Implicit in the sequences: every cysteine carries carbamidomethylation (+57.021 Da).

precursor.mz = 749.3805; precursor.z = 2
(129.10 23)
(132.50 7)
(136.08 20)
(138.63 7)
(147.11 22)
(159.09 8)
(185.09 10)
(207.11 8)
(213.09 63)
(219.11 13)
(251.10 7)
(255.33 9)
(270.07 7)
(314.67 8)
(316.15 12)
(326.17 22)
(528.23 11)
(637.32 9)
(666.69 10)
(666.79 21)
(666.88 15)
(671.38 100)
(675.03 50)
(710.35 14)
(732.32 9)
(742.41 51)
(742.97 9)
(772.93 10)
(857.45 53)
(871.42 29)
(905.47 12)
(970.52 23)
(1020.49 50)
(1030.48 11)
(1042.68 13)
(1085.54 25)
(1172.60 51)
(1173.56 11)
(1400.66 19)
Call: PDLSDLDAPAVTQR [99%]
Elemental formula: C63H104N18O24 | Calculated monoisotopic mass: 1496.7471 Da | Explained intensity: 49% | Cleavages seen: 7 of 13 | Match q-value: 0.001 | From protein: S1/P1 Nuclease (SAMN05444388_110104, A0A1M5SRC4) | Residues: 289-302 | Precursor neutral mass: 1496.746 Da | Stretches of unproven order: P1-D2, P9-R14
Labelled peaks:
mz,ion
185.09,a_2
213.09,b_2
316.15,int(DLS)
326.17,b_3
528.23,b_5
671.38,y_6
742.41,y_7
857.45,y_8
970.52,y_9
1085.54,y_10
1172.60,y_11

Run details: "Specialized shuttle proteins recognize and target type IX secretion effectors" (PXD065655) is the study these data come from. Sample from Flavobacterium johnsoniae. Conditions of this sample: strain: CJ1827 (streptomycin-resistant derivative of ATCC 17061); material: cell lysate; medium: Casitone Yeast Extract (CYE); extract: anti-GFP co-immunoprecipitation after DSSO cross-linking. Proteins were cut into peptides with trypsin. Instrument | Q Exactive Plus. Fragments with a clear isotope pattern were recalculated as singly charged ions.